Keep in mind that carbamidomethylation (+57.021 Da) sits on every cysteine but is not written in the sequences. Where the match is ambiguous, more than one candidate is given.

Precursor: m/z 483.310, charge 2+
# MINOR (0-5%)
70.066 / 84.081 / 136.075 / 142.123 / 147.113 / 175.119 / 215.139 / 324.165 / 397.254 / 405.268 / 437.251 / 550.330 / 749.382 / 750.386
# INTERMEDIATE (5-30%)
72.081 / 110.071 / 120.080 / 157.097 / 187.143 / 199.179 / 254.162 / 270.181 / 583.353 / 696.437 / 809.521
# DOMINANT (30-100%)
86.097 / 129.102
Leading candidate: GVLLSVHLK, secure
PTMs: none | Chemical formula: C45H80N12O11 | Explained intensity: 83% | Cleavages seen: 5 of 8 | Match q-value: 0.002 | Protein: Isocitrate dehydrogenase [NADP] (idh, Q88FS1) | Precursor neutral mass: 964.605 Da | Cleavage: one end was not made by the enzyme | Residues whose order the peaks leave open: G1-V2, S5-V6, H7-L8
Matched peaks: 147.113 y1; 397.254 y3; 583.353 y5; 696.437 y6; 809.521 y7; 405.268 y7^2; 157.097 b2; 270.181 b3; 129.102 a2; 324.165 SVH internal; 437.251 LSVH internal; 72.081 immonium V; 84.081 immonium K-NH3; 86.097 immonium L/I; 110.071 immonium H

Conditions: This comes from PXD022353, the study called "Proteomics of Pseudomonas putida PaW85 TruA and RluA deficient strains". Source species: Pseudomonas putida KT2440. Experimental condition: strain: PaW85 (KT2440 isogenic); material: whole cells; genotype: wild type; medium: M9 glucose + casamino acids; time: mid-log phase. The sample was digested using trypsin. MS used: LTQ Orbitrap XL.